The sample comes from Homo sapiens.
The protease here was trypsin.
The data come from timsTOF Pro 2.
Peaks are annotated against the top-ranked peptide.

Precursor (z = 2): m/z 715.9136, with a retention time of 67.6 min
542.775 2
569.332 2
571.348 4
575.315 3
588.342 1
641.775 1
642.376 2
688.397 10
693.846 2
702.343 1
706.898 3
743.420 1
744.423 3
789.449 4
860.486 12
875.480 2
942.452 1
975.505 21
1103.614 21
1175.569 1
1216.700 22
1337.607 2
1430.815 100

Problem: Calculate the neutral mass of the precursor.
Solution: Neutral mass: 1429.813 Da; formula: (m/z − 1.00728) × 2.

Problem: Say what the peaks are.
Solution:
575.32 → y5
688.40 → y6 +L
789.45 → y7 +T
860.49 → y8 +A
975.51 → y9 +D
1103.61 → y10 +K
1216.70 → y11 +L
571.35 → b5
642.38 → b6 +A
743.42 → b7 +T
706.90 → parent-H2O^2+
1430.82 → parent

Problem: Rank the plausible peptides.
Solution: TILKDATLTALDR (99%)

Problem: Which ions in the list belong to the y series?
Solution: y5, y6, y7, y8, y9, y10 and y11.

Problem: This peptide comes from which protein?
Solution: Trifunctional enzyme subunit alpha, mitochondrial (HADHA, P40939), residues 387 to 399.

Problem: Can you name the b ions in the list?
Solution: b5, b6 and b7.

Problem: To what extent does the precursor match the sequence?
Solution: Theoretical m/z = 715.9143, thus error = -1.0 ppm.